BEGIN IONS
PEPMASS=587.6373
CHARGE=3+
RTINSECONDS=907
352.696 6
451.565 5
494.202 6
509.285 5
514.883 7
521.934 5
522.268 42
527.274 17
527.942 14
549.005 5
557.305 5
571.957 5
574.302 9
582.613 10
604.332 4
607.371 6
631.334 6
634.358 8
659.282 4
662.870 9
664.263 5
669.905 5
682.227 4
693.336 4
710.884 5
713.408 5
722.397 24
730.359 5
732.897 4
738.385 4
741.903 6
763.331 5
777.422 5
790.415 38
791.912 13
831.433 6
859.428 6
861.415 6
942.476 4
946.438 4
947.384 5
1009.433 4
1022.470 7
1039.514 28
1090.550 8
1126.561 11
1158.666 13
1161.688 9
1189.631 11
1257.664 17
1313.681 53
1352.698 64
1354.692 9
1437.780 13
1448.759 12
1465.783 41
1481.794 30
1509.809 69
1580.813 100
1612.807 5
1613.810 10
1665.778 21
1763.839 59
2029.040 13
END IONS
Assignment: DRLHISPDRVYINY
Match probability: 0.99
Modifications: none | Formula: C79H121N23O23 | Precursor error: -6.0 ppm | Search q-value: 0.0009
Labelled peaks:
b6-H2O++: 352.696
b4: 522.268
b6: 722.397
b13++: 790.415
y7: 942.476
y8-NH3: 1022.470
y8: 1039.514
b9: 1090.550
y9: 1126.561
b10: 1189.631
b11: 1352.698
a12: 1437.780
b12-NH3: 1448.759
b12: 1465.783

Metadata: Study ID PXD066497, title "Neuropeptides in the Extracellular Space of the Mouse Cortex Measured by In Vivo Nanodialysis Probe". The origin of the sample is Mus musculus. The peptides went into the measurement without being digested by a protease. Instrument = timsTOF Pro.